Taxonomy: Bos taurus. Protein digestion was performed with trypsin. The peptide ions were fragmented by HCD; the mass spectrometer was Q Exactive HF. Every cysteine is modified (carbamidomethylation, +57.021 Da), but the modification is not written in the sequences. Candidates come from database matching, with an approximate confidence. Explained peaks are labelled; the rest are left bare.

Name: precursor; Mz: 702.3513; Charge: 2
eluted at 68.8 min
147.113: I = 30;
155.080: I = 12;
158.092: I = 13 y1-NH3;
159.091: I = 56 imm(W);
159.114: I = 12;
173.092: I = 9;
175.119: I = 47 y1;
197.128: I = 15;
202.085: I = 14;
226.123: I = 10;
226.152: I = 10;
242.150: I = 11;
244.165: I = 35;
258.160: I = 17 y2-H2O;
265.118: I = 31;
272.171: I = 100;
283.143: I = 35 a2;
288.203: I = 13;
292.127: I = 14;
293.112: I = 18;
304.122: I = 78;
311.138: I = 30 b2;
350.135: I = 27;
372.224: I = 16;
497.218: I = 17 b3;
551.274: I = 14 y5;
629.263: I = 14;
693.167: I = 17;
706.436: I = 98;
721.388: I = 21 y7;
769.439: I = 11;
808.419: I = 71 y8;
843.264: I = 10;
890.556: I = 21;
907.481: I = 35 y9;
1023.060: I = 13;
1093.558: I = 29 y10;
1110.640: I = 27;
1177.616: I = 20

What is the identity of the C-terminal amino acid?
R = arginine.

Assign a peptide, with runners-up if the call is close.
YFWVSGLSSTTR [very high, 99%]

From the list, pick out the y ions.
y1, y5, y7, y8, y9 and y10.

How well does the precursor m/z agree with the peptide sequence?
Calculation gives m/z 702.3513, hence an error of 0.0 ppm.

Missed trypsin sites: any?
No missed cleavages.

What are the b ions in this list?
b2 and b3.